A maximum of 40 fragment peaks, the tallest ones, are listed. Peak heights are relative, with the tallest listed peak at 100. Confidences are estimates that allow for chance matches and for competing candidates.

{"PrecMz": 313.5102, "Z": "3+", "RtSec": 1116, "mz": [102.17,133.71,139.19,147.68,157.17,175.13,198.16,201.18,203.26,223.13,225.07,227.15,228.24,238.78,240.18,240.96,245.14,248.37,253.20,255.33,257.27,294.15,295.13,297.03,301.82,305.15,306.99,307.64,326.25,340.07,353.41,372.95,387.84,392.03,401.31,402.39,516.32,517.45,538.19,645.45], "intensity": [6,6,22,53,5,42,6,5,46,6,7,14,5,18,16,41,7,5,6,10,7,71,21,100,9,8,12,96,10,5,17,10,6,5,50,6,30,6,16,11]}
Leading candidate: RHEDLLR (secure, 99%)
Elemental formula: C39H67N15O12 | Precursor error: -0.6 ppm | Explained intensity: 49% | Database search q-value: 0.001 | Observed mass: 937.509 Da
Interpreted peaks: 147.68 is b_2++, 157.17 is y_1-H2O, 175.13 is y_1, 201.18 is y_3++, 294.15 is b_2, 307.64 is parent-H2O+++, 326.25 is b_5++, 401.31 is y_3, 402.39 is y_3 iso1, 516.32 is y_4, 517.45 is y_4 iso1, 538.19 is b_4, 645.45 is y_5

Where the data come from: The biological source of the sample is Arabidopsis thaliana. The study examines autophosphorylation sites of recombinant Arabidopsis phototropin2 (Phot2). Wild-type Phot2 or a kinase-dead derivative (Phot2-DN) was incubated with ATP under different conditions, such as blue light or darkness, and then analysed for phosphorylation. The protein sample was treated with trypsin for digestion. Mass spectrometer: LTQ Orbitrap. Fragmentation method: CID. Fragments were measured at unit resolution, so match them within 0.5 m/z.